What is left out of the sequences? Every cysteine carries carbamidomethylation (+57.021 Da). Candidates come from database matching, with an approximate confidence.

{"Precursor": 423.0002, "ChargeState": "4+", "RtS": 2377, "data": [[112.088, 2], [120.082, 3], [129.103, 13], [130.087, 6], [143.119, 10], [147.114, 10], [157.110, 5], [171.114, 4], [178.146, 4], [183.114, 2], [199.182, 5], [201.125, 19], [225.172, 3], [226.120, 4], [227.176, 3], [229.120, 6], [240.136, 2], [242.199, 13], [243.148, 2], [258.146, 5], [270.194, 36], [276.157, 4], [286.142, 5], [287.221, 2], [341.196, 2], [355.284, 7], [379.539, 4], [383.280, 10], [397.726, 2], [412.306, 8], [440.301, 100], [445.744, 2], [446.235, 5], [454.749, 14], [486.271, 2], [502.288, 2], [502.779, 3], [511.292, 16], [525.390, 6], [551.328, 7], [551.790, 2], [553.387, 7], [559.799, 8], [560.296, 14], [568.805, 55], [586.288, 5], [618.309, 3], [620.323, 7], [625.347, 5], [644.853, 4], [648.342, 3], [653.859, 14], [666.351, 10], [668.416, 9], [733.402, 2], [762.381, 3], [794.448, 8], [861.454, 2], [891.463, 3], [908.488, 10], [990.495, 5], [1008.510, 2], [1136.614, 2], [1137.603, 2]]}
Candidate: RIIGIDLNKDKFEK
Certainty: high
PTMs: none
Elemental formula: C76H129N21O22
Explained intensity: 90%
Bond coverage: 11 of 13
Protein: All-trans-retinol dehydrogenase [NAD(+)] ADH7 (ADH7, P40394)
Species: Homo sapiens
Precursor neutral mass: 1687.972 Da
Residues the ladder does not order: R1-I2, K11-F12
Peak annotations:
m/z 112.088: Imm-R-NH3
m/z 120.082: Imm-F
m/z 129.103: y1-H2O
m/z 130.087: y1-NH3
m/z 143.119: internal-IG-CO
m/z 147.114: y1
m/z 171.114: internal-IG
m/z 199.182: internal-II-CO
m/z 201.125: internal-ID-CO
m/z 227.176: internal-II
m/z 229.120: internal-ID
m/z 242.199: a2
m/z 243.148: internal-NK
m/z 258.146: y2-H2O
m/z 270.194: b2
m/z 276.157: y2
m/z 286.142: internal-GID
m/z 341.196: y8 3+
m/z 355.284: a3
m/z 379.539: y9 3+
m/z 383.280: b3
m/z 397.726: y6 2+
m/z 412.306: a4
m/z 440.301: b4
m/z 445.744: y7-H2O 2+
m/z 446.235: y7-NH3 2+
m/z 454.749: y7 2+
m/z 486.271: internal-NKDK
m/z 502.288: y8-H2O 2+
m/z 502.779: y8-NH3 2+
m/z 511.292: y8 2+
m/z 525.390: a5
m/z 551.328: y4
m/z 553.387: b5
m/z 559.799: y9-H2O 2+
m/z 560.296: y9-NH3 2+
m/z 568.805: y9 2+
m/z 625.347: y10 2+
m/z 644.853: y11-H2O 2+
m/z 648.342: y5-H2O
m/z 653.859: y11 2+
m/z 666.351: y5
m/z 668.416: b6
m/z 794.448: y6
m/z 891.463: y7-NH3
m/z 908.488: y7

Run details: Organism of origin: Homo sapiens. The peptide ions were fragmented by HCD.